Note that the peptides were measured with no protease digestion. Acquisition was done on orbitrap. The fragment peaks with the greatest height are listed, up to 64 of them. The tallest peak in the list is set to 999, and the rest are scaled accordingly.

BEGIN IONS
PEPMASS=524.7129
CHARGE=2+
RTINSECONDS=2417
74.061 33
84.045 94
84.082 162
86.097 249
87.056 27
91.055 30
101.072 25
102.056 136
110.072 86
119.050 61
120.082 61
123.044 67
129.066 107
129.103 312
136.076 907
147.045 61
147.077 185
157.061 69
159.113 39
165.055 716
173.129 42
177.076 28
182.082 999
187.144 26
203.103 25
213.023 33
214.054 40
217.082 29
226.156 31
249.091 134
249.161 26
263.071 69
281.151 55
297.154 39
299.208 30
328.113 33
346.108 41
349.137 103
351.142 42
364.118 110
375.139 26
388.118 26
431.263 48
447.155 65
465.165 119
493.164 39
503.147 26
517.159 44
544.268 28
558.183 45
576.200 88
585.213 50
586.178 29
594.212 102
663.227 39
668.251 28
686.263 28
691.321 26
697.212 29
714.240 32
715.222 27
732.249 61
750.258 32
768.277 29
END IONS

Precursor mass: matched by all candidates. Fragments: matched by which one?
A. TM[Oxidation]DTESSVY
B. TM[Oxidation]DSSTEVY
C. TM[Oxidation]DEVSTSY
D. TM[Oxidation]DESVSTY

TM[Oxidation]DTESSVY, option A. The matched b and y ions number 7 for A, 5 for B, 4 for C and 4 for D.

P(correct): 0.99
Assigned peaks: a1 74.061; immonium E-H2O 84.045; immonium E 102.056; immonium Y 136.076; y1 182.082; internal DT 217.082; b2 249.091; internal M[Oxidation]D 263.071; y2 281.151; b3-H2O 346.108; b3 364.118; b4-H2O 447.155; b4 465.165; internal M[Oxidation]DTE 493.164; b5-H2O 576.200; b5 594.212; b6-H2O 663.227; b7-H2O 750.258; b7 768.277